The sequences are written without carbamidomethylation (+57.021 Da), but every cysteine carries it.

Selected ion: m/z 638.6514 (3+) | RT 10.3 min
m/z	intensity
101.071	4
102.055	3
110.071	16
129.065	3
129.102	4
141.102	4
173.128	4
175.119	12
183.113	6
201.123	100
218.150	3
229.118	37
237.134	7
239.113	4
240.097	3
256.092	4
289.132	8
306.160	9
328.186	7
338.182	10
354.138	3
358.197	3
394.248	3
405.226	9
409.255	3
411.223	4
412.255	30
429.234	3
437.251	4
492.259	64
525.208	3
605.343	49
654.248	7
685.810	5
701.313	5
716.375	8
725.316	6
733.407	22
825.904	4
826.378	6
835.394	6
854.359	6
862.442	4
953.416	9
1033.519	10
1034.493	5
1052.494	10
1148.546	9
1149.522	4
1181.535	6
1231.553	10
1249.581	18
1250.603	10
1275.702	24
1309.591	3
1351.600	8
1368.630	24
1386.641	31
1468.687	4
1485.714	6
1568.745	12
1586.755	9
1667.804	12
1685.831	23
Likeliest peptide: DLVTVHTDGNEQLSVMR
How sure: 99%
Modified residues: none
Formula: C79H132N24O29S
Monoisotopic mass: 1912.9313 Da
Share of listed intensity explained: 76%
Order taken from the database: D1-L2, G9-N10
Fragment assignments:
mz,ion
101.071,imm Q
102.055,imm E
110.071,imm H
175.119,y(1)+
201.123,a(2)+
229.118,b(2)+
237.134,int VH
239.113,int HT
289.132,y(2)-NH3+
306.160,y(2)+
328.186,b(3)+
338.182,int TVH
354.138,int HTD
358.197,y(6)-H2O++
405.226,y(3)+
411.223,b(4)-H2O+
429.234,b(4)+
437.251,int VTVH
492.259,y(4)+
605.343,y(5)+
716.375,y(6)-NH3+
733.407,y(6)+
862.442,y(7)+
1033.519,y(9)+
1034.493,b(10)-H2O+
1052.494,b(10)+
1148.546,y(10)+
1181.535,b(11)+
1249.581,y(11)+
1309.591,b(12)+
1368.630,y(12)-H2O+
1386.641,y(12)+
1468.687,y(13)-NH3+
1485.714,y(13)+
1568.745,y(14)-H2O+
1586.755,y(14)+
1667.804,y(15)-H2O+
1685.831,y(15)+

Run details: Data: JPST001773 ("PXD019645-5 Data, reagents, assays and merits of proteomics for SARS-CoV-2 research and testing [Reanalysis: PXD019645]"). Cell lysate digested and fractionated offline (about 48 fractions); fractions analysed by LC-MS/MS on an Orbitrap Fusion Lumos, processed with MaxQuant. The digest was prepared with trypsin. Mass spectrometer: Orbitrap Fusion Lumos.